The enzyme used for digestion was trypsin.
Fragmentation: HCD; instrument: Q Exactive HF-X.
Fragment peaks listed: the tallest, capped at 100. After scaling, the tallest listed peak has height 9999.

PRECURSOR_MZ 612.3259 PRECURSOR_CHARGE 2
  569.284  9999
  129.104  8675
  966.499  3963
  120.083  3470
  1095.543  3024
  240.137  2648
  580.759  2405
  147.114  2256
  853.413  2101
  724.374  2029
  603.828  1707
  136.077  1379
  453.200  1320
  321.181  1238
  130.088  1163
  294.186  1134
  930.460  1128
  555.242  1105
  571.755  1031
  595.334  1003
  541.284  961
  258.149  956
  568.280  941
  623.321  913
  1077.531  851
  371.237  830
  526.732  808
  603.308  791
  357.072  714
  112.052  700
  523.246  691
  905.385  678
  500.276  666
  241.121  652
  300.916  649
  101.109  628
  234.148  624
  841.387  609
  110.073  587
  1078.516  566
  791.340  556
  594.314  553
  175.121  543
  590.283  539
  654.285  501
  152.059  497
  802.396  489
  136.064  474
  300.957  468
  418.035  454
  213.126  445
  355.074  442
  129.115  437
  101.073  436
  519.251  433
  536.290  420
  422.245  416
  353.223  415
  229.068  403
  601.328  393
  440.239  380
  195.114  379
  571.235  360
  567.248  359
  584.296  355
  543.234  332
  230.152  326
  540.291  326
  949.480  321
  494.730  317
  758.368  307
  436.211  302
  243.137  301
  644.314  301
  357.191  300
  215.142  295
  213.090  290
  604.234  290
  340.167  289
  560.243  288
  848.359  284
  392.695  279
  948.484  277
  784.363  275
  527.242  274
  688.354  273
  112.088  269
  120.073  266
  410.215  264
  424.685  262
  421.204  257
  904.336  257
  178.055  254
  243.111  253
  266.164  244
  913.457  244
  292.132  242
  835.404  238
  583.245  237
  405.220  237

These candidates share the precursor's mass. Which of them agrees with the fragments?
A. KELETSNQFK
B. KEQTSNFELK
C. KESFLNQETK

KELETSNQFK, candidate A.

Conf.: very high
Annotation: 147.11 [y1]; 294.19 [y2]; 422.25 [y3]; 536.29 [y4]; 623.32 [y5]; 724.37 [y6]; 853.41 [y7]; 966.50 [y8]; 1095.54 [y9]; 258.15 [b2]; 371.24 [b3]; 500.28 [b4]; 601.33 [b5]; 688.35 [b6]; 802.40 [b7]; 930.46 [b8]; 1077.53 [b9]; 129.10 [y1-H2O]; 130.09 [y1-NH3]; 405.22 [y3-NH3]; 835.40 [y7-H2O]; 948.48 [y8-H2O]; 949.48 [y8-NH3]; 1078.52 [y9-NH3]; 240.14 [b2-H2O]; 241.12 [b2-NH3]; 353.22 [b3-H2O]; 584.30 [b5-NH3]; 392.70 [b7-H2O(2+)]; 101.11 [a1]; 230.15 [a2]; 603.31 [p-H2O(2+)]; 101.07 [immonium Q]; 120.08 [immonium F]